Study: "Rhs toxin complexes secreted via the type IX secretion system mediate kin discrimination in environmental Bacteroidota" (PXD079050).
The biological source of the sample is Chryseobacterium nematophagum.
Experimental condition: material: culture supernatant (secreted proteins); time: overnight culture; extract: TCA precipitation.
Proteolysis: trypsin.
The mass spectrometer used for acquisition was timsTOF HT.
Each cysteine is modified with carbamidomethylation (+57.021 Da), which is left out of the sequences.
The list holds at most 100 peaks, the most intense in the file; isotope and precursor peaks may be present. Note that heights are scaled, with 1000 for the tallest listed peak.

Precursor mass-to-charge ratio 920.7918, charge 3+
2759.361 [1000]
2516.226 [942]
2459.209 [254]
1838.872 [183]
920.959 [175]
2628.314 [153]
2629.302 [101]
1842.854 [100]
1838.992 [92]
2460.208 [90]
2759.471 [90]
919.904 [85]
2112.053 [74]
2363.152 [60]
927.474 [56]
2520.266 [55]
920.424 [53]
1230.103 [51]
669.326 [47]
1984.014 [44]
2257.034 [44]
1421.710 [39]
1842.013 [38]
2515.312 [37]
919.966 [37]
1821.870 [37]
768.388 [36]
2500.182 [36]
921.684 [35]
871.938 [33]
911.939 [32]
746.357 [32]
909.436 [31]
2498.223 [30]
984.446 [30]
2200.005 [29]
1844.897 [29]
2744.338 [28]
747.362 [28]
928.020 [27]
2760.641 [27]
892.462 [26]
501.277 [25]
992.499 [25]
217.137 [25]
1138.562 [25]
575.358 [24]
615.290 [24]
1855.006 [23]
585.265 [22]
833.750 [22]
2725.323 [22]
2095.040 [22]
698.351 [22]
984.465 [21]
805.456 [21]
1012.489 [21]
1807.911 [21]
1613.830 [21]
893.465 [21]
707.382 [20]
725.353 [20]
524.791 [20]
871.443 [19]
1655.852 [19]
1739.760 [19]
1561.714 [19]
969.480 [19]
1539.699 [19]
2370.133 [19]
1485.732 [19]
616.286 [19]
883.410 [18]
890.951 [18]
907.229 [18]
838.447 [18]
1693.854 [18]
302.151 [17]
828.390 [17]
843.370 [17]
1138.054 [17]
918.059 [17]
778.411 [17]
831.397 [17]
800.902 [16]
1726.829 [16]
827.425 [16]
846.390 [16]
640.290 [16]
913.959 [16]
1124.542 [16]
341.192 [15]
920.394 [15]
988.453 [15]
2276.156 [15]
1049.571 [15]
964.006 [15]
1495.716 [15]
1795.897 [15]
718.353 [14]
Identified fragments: 575.36 = y5; 805.46 = y7; 524.79 = y9(2+); 778.41 = y13(2+); 871.44 = y15(2+); 1984.01 = y17; 992.50 = y17(2+); 2112.05 = y18; 1138.05 = y19(2+); 2459.21 = y21; 1230.10 = y21(2+); 2516.23 = y22; 302.15 = b3; 2095.04 = y18-17; 2498.22 = y22-18; 911.94 = b16-18(2+); 217.14 = a2; 871.94 = y15(2+)+i; 1138.56 = y19(2+)+i; 2460.21 = y21+i
Sequences that fit:
  MIGPSYQEIADKYSEKDTEMLALK [90%]
Precursor error: +5.0 ppm | Bonds covered: 10 of 23 | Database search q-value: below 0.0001 | Precursor neutral mass: 2759.354 Da | Order taken from the database: M1-I2, P4-S5, E8-I9, A10-D11, K12-E15, K16-D17, T18-E19, M20-K24